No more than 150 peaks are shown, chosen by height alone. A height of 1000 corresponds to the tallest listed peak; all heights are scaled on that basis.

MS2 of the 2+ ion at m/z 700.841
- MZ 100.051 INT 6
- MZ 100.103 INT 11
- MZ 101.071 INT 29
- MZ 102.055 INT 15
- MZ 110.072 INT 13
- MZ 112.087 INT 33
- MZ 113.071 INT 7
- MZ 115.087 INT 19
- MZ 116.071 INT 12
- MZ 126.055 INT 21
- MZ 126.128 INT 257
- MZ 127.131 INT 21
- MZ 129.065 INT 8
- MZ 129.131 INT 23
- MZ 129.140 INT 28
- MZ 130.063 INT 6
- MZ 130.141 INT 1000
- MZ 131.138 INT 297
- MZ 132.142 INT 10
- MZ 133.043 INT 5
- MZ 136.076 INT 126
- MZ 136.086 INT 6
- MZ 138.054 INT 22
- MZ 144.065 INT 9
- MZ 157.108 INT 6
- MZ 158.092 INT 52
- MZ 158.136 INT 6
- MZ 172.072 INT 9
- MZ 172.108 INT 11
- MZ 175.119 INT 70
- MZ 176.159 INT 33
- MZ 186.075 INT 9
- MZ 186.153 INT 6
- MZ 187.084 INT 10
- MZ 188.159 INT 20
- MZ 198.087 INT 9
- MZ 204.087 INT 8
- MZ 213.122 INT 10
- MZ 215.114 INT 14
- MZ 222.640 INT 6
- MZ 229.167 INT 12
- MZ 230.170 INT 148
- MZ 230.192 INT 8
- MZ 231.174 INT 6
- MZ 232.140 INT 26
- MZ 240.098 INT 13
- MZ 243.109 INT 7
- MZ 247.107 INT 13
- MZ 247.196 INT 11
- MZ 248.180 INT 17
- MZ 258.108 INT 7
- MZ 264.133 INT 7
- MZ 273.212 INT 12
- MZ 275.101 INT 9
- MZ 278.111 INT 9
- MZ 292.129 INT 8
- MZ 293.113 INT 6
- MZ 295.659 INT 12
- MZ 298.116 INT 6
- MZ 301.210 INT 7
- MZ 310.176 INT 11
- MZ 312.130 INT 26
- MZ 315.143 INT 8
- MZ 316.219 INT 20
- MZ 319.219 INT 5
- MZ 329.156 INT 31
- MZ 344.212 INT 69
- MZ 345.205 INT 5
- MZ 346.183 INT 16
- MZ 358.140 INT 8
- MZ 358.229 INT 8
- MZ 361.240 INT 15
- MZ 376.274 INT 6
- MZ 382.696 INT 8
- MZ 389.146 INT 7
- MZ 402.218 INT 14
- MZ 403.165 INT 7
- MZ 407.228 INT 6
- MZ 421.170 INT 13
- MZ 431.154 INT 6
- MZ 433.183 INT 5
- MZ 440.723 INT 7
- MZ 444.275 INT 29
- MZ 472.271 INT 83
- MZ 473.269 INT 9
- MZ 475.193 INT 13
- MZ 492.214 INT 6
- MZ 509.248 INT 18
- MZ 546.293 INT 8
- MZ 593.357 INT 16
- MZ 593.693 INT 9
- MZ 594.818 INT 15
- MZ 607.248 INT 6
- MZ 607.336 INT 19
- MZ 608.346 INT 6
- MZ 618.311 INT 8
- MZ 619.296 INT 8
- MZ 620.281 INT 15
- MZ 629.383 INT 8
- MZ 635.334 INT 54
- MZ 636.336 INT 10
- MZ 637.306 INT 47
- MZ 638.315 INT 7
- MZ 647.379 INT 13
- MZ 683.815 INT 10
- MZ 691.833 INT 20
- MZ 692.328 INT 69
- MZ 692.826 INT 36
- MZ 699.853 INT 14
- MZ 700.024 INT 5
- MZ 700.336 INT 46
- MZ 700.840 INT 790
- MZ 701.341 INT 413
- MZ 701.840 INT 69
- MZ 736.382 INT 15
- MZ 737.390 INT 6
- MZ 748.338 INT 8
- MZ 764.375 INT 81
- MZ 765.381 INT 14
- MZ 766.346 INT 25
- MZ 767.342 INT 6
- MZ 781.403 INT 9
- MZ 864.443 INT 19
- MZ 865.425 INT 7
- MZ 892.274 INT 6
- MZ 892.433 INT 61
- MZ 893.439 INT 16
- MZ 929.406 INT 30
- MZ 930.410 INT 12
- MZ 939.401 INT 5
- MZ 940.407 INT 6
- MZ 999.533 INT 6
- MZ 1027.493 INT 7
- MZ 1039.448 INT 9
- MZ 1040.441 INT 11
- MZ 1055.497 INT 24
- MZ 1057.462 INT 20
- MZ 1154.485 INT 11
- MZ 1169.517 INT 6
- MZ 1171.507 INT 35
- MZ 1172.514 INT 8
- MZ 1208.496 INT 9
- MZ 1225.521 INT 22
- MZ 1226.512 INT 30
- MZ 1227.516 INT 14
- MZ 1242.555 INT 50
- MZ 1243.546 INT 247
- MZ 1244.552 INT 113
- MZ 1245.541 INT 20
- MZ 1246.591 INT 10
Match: (+229.16)-NQYEQYNGR 0.99
Modified residues: a TMT 6/10/11-plex tag on the N-terminus
Formula: C57[13C]4H90N17[15N]O20
Share of listed intensity explained: 77%
Cleavages seen: 8 of 8
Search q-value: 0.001
Protein match: Polymeric immunoglobulin receptor (PIGR, A0A9L0T780)
Location: 506-514
Species: Equus caballus
Measured neutral mass: 1399.667 Da
Matched peaks: 175.119 (y1) | 232.140 (y2) | 346.183 (y3) | 509.248 (y4) | 637.306 (y5) | 766.346 (y6) | 929.406 (y7) | 1057.462 (y8) | 344.212 (b1) | 472.271 (b2) | 635.334 (b3) | 764.375 (b4) | 892.433 (b5) | 1055.497 (b6) | 157.108 (y1-H2O) | 158.092 (y1-NH3) | 215.114 (y2-NH3) | 329.156 (y3-NH3) | 492.214 (y4-NH3) | 620.281 (y5-NH3) | 748.338 (y6-H2O) | 1039.448 (y8-H2O) | 1040.441 (y8-NH3) | 618.311 (b3-NH3) | 316.219 (a1) | 444.275 (a2) | 607.336 (a3) | 736.382 (a4) | 864.443 (a5) | 691.833 (parent-H2O++) | 692.328 (parent-NH3++) | 700.840 (parent++) | 172.072 (int NG) | 240.098 (int EQ-H2O) | 258.108 (int EQ) | 264.133 (int QY-CO) | 275.101 (int YE-H2O) | 278.111 (int YN) | 292.129 (int QY) | 293.113 (int YE) | 421.170 (int QYE) | 101.071 (immonium Q) | 102.055 (immonium E) | 112.087 (immonium R-NH3) | 136.076 (immonium Y) | 230.170 (whole tag) | 126.128 (reporter ion) | 127.131 (reporter ion) | 129.131 (reporter ion) | 129.140 (reporter ion) | 130.141 (reporter ion) | 131.138 (reporter ion) | 132.142 (reporter ion isotope) | 231.174 (whole tag isotope) | 636.336 (b3 isotope) | 638.315 (y5 isotope) | 692.826 (parent-NH3++ isotope) | 701.341 (parent++ isotope) | 701.840 (parent++ 2nd isotope) | 737.390 (a4 isotope) | 765.381 (b4 isotope) | 893.439 (b5 isotope) | 930.410 (y7 isotope)

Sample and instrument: Organism(s): Equus caballus. Sample conditions: material: saliva; mixed conditions: acute abdominal disease and healthy horses with pooled internal standard. Enzyme used for proteolysis: trypsin. The data come from Q Exactive Plus.